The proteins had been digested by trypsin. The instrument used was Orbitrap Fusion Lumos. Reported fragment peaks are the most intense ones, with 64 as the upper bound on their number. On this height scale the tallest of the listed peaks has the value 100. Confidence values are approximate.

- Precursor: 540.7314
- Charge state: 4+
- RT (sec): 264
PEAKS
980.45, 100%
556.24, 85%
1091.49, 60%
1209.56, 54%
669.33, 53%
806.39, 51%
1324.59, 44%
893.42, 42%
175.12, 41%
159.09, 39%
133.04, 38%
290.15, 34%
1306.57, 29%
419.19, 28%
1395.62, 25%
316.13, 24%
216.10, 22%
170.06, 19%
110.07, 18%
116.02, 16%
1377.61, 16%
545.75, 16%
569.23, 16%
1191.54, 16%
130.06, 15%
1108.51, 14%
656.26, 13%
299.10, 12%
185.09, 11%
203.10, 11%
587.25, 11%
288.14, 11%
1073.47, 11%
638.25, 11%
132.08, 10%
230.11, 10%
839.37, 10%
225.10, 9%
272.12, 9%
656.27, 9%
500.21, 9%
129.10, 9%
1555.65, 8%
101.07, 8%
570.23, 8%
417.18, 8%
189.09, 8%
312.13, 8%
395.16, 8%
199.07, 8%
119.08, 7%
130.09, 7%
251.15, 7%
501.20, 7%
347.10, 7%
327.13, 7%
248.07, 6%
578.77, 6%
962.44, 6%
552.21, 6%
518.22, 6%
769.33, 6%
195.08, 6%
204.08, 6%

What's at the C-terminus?
Arginine, symbol R.

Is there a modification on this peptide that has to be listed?
Yes. Reportable: carbamidomethylation on C6.

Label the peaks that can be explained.
101.07  Q immonium
110.07  H immonium
133.04  C(cam) immonium
159.09  W immonium
175.12  y1
185.09  internal-TT-H2O
189.09  internal-TS
203.10  internal-TT
230.11  internal-TQ
248.07  internal-SC(+57.02)
251.15  internal-HL
288.14  a2
290.15  y2
312.13  internal-SSH
316.13  b2
347.10  internal-C(+57.02)AD
417.18  b3
419.19  y3
500.21  b4-H2O
518.22  b4
545.75  y9-H2O^2+
556.24  y4
587.25  b5-H2O
669.33  y5
769.33  y13-H2O^2+
806.39  y6
893.42  y7
962.44  y8-H2O
980.45  y8
1091.49  y9-NH3
1108.51  y9
1191.54  y10-H2O
1209.56  y10
1306.57  y11-H2O
1324.59  y11
1377.61  y12-H2O
1395.62  y12
1555.65  y13

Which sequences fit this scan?
1) WETTSC(+57.02)ADTQSSHLHEDR (0.99)